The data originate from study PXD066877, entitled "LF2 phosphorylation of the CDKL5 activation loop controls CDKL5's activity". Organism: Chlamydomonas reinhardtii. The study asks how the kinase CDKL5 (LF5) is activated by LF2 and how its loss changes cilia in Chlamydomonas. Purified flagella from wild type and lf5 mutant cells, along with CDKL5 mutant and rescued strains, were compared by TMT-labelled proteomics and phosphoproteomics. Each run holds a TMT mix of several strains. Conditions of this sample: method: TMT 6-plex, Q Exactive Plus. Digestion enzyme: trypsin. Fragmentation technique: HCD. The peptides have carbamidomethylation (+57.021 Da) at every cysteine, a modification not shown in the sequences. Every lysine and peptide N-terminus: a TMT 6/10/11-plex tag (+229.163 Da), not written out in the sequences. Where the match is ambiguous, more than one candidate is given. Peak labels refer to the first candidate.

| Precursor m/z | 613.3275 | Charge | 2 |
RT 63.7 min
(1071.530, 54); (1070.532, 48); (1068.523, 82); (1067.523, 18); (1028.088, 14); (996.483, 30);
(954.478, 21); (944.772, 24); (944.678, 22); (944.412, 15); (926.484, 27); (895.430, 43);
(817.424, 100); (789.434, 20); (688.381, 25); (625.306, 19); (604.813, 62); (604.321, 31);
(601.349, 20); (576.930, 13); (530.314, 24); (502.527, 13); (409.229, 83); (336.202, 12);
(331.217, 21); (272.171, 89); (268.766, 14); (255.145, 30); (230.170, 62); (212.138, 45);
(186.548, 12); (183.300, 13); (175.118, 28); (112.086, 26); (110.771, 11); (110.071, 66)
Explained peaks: y1+ +R 175.118 | y2+ +P 272.171 | y3+ +H 409.229 | y5+ +SE 625.306 | y8+ +AQA 895.430 | b1+ +T 331.217 | b3+ +AQ 530.314 | b4+ +A 601.349 | b5+ +S 688.381 | b6+ +E 817.424 | b7+ +H 954.478 | y2-NH3+ 255.145 | a7+ 926.484 | precursor-H2O++ 604.321 | precursor-NH3++ 604.813 | imm H 110.071 | imm R-NH3 112.086 | whole tag 230.170
Matches:
#1 TAQASEHPR, 0.99
Modified residues: only the fixed ones; Error: -0.8 ppm; Bonds covered: 7 of 8; Protein match: Uncharacterized protein (CHLRE_09g390949v5, A8J199); Location: 139-147